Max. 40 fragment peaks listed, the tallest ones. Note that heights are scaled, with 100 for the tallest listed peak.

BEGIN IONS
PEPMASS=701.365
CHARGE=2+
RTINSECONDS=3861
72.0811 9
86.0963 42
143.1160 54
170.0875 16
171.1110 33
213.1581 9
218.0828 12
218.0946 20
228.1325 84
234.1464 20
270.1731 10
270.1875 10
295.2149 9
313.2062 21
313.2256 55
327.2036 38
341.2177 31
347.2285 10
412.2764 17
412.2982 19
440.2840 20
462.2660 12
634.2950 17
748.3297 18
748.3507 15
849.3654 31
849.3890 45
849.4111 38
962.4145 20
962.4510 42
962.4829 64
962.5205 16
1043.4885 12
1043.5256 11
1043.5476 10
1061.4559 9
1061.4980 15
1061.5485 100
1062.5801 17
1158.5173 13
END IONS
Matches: {"GIGIVLTNGDDISK": "99%"}
Modified residues: none
Share of listed intensity explained: 60%
Cleavages seen: 10 of 13
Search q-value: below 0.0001
Source protein: Iron-containing alcohol dehydrogenase (Lreu_0030, A5VHI2)
Residues: 109-122
Observed mass: 1400.715 Da
Stretches of unproven order: G1-I2, G9-D10, S13-K14
Peak identities:
mz,ion
72.08,immonium V
86.10,immonium L/I
143.12,a2
171.11,b2
213.16,int(IV)
228.13,b3
234.15,y2
313.23,a4
341.22,b4
347.23,y3
440.28,b5
462.27,y4
634.30,y6
748.35,y7
849.39,y8
962.48,y9
1043.55,y10-H2O
1061.55,y10

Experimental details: Sample details: organism: Lactobacillus reuteri; strain: ATCC 23272; material: cell pellet; time: 60 h growth; medium: MRS broth, anaerobic. Digestion was done with trypsin. Mass spectrometer used: TripleTOF 5600.